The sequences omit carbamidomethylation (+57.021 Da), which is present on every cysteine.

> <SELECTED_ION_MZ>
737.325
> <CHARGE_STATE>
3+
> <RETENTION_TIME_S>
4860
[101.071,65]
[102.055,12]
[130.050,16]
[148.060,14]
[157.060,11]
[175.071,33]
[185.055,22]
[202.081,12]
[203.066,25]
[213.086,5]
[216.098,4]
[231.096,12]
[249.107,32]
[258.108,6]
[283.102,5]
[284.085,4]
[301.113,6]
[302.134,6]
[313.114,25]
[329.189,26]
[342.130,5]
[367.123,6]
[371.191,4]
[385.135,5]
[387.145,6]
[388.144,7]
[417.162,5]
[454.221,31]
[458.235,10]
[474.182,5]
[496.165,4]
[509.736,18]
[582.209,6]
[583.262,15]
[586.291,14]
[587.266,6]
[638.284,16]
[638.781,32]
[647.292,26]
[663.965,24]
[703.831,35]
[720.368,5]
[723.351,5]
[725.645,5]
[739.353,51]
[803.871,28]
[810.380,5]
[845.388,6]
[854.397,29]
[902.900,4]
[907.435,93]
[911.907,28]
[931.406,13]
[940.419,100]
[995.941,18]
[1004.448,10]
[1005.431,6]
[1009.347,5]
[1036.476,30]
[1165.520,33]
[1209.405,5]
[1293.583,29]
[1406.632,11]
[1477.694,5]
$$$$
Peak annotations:
y3 +GPR 329.189
y4 +E 458.235
y5 +Q 586.291
y6 +H 723.351
y7 +S 810.380
y8 +P 907.435
y8(2+) 454.221
y9 +E 1036.476
y10 +E 1165.520
y10(2+) 583.262
y11 +Q 1293.583
y11(2+) 647.292
y12(2+) +L 703.831
y13 +A 1477.694
y13(2+) 739.353
y14(2+) +E 803.871
y15(2+) +T 854.397
y16(2+) +D 911.907
y17(2+) +G 940.419
y18(2+) +Q 1004.448
b2 +DS 203.066
b4 +QG 388.144
y9-H2O(2+) 509.736
y11-H2O(2+) 638.284
y11-NH3(2+) 638.781
y15-H2O(2+) 845.388
y16-H2O(2+) 902.900
y17-H2O(2+) 931.406
y18-NH3(2+) 995.941
b2-H2O 185.055
b3-H2O 313.114
a2 175.071
int TE-H2O 213.086
int SQ 216.098
int TE 231.096
int QE 258.108
int QGD 301.113
int TEA 302.134
int LQE 371.191
int DTEA 417.162
immonium Q 101.071
immonium E 102.055
Putative IDs:
- DSQGDTEALQEEPSHQEGPR - 0.99
Modifications: none | Elemental formula: C88H136N28O39 | From protein: Fer-1-like protein 6 (FER1L6, Q2WGJ9) | Protein's organism: Homo sapiens

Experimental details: The sample analysed here came from Homo sapiens. Experimental condition: fraction: 09. The digesting enzyme was trypsin. Fragmentation = HCD.